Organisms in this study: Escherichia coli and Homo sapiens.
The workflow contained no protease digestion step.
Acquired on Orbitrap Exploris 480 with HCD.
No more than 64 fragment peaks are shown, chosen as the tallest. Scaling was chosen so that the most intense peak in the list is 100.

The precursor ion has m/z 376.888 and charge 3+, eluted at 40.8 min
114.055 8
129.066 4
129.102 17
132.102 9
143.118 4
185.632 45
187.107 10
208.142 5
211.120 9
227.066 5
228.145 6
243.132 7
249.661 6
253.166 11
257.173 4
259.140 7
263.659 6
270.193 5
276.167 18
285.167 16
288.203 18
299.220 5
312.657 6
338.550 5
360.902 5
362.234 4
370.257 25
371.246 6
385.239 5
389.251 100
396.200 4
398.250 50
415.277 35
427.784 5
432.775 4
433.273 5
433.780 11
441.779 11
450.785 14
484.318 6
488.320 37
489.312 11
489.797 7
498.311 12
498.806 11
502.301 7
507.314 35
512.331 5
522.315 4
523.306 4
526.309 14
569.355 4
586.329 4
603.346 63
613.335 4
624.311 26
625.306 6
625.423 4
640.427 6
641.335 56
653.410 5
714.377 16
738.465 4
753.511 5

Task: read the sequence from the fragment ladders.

For the precursor at m/z 376.888 in charge state 3+, the neutral mass is 1127.642 Da.

y series | from C-terminus | start H2O + H+ (19.018):
y2 276.167: +257.149 = a gap, perhaps E + K, or R + T
y3 389.251: +113.084 = L/I
y4 488.320: +99.069 = V
y5 603.346: +115.026 = D
Gap between the last y ion and the whole peptide (MH+): 525.30 = an unread stretch

b series read N-terminus first; origin at a proton (1.007):
b2 228.145: +227.138 = a gap, perhaps A + R, or L/I + N, or Q + V
b3 285.167: +57.022 = G
b4 398.250: +113.083 = L/I
b5 526.309: +128.059 = Q
b6 641.335: +115.026 = D

Combined: (227.138 Da)GLQDVL(257.149 Da). These steps give only the mass of each gap. Each L may be isoleucine.

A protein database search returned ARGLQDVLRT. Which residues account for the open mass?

The gap of 227.138 is AR, calculated 227.138.
The gap of 257.149 is RT, calculated 257.149.
Total: 1127.641 Da calculated, 1127.642 Da from the precursor.

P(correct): 99%
Ions assigned: 211.120 = b2-NH3+, 228.145 = b2+, 257.173 = a3+, 259.140 = y2-NH3+, 263.659 = b5++, 270.193 = internal LR, 276.167 = y2+, 285.167 = b3+, 312.657 = b6-NH3++, 370.257 = a4+, 389.251 = y3+, 398.250 = b4+, 488.320 = y4+, 498.311 = a5+, 526.309 = b5+, 603.346 = y5+, 624.311 = b6-NH3+, 641.335 = b6+, 714.377 = y6-NH3+